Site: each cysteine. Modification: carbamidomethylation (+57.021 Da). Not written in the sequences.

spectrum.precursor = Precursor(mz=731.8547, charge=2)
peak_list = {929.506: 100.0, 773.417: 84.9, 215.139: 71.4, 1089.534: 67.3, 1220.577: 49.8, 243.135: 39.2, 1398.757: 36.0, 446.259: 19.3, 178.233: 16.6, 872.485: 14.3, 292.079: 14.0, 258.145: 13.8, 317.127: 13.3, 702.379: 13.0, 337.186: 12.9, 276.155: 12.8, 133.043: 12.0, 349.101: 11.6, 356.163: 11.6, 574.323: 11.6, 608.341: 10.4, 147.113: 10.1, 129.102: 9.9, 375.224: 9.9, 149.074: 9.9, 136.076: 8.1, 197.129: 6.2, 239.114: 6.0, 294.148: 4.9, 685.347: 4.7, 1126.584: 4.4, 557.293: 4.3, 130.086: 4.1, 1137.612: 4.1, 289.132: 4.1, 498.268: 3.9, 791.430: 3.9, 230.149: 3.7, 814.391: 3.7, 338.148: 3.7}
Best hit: EIMCGVAQQAVEK
Match probability: 0.99
Also possible: -
Calculated mass: 1461.6956 Da; Matched intensity: 81%; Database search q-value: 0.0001; Protein match: Tubulin-specific chaperone D (LOC113500838, A0A7E5WAT0); Residues: 890-902; Taxon: Trichoplusia ni; Residues the ladder does not order: E1-I2
Marked peaks: y1+ = 147.11, y2+ = 276.16, y3+ = 375.22, y4+ = 446.26, y5+ = 574.32, y6+ = 702.38, y7+ = 773.42, y8+ = 872.49, y9+ = 929.51, y10+ = 1089.53, y11+ = 1220.58, b2+ = 243.14, y1-H2O+ = 129.10, y1-NH3+ = 130.09, y2-H2O+ = 258.15, y5-NH3+ = 557.29, y6-NH3+ = 685.35, b3-H2O+ = 356.16, a2+ = 215.14, int(MC) = 292.08, int(CGV) = 317.13, int(MCG) = 349.10, C(cam) immonium = 133.04

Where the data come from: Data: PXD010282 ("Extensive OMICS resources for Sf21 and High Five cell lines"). The study covers Spodoptera frugiperda and Trichoplusia ni. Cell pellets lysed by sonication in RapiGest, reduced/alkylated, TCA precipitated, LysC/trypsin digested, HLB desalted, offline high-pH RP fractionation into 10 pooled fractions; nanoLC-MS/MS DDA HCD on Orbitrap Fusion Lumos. Sample conditions: strain: High Five; material: cells; extract: tryptic peptides, high pH reversed-phase prefractionated; method: MaxQuant Andromeda peak list, HCD FTMS. Protein cleavage by trypsin. These are deconvoluted peaks, so an ion of higher charge, the precursor included, can appear at its 1+ m/z.